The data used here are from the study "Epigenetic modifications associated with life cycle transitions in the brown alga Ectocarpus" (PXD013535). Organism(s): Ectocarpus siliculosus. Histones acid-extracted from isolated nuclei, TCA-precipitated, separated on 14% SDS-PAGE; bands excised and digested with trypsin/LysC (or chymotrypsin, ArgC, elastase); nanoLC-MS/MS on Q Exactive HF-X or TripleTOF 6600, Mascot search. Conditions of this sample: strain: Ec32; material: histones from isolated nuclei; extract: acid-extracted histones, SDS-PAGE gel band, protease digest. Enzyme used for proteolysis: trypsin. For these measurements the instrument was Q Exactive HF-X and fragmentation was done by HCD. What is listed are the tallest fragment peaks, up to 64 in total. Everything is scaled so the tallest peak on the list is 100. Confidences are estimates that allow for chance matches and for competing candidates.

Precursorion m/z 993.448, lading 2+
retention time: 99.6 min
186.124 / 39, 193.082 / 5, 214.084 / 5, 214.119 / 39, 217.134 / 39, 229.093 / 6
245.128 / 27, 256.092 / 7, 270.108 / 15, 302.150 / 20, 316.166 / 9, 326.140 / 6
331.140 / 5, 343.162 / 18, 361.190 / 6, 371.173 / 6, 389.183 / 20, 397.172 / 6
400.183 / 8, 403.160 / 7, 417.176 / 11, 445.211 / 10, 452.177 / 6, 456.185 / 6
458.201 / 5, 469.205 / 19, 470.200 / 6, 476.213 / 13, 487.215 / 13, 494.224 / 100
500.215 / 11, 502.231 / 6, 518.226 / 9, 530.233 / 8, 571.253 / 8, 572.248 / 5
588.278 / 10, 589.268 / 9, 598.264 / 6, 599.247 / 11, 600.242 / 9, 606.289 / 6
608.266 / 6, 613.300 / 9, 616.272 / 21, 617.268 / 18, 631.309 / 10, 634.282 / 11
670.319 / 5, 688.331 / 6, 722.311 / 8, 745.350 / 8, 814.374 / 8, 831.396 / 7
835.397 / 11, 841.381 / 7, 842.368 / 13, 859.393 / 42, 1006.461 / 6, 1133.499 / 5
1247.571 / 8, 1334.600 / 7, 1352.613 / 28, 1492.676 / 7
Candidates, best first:
#1 NVEGSFPGDFTLGGNPFGSS, 0.99
Modified residues: none | Theoretical neutral mass: 1984.8803 Da | Intensity explained: 63% | Bonds covered: 11 of 19 | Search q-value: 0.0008 | Neutral mass: 1984.881 Da | Order not fixed by the main ion series: N1-V2, P7-T11, F17-G18
Fragment annotation:
186.12  a2
193.08  y2
214.12  b2
217.13  int(FP-CO)
229.09  int(GGN)
245.13  int(FP)
270.11  int(PGD)
302.15  int(FPG)
343.16  b3
389.18  int(GSFP)
397.17  y4
400.18  b4
417.18  int(FPGD)
469.21  b5-H2O
476.21  y5-H2O
487.22  b5
494.22  y5
518.23  int(PGDFT)
606.29  a6
608.27  y6
616.27  b6-H2O
631.31  int(PGDFTL)
634.28  b6
722.31  y8
835.40  y9
1133.50  b11-H2O
1334.60  y14-H2O
1352.61  y14
1492.68  b15